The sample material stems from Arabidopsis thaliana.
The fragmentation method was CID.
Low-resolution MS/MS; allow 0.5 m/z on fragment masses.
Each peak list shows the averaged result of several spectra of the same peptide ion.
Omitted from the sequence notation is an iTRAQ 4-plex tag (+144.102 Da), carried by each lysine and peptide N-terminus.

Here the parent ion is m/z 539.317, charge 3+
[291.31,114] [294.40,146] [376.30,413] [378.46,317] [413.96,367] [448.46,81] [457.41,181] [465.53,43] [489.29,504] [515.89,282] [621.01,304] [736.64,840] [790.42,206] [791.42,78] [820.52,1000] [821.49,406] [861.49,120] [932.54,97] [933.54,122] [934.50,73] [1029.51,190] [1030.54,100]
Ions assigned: 294.40 -> b_3 2+ | 376.30 -> y_4 | 378.46 -> b_5 2+ | 413.96 -> b_6 2+ | 448.46 -> b_7-H2O 2+ | 457.41 -> b_7 2+ | 489.29 -> y_5 | 621.01 -> b_10 2+ | 790.42 -> y_8 | 791.42 -> y_8 isotope | 861.49 -> y_9 | 932.54 -> y_10 | 1029.51 -> y_11 | 1030.54 -> y_11 isotope
Best hit: AVKPAASDVLGSGR (confidence 99%)
PTMs: only the fixed ones | Elemental formula: C64[13C]6H122N20[15N]2O21 | Explained intensity: 52% | Backbone bonds with an ion: 7 of 13 | Order not shown by the fragments: A1-K3, D8-V9, G11-R14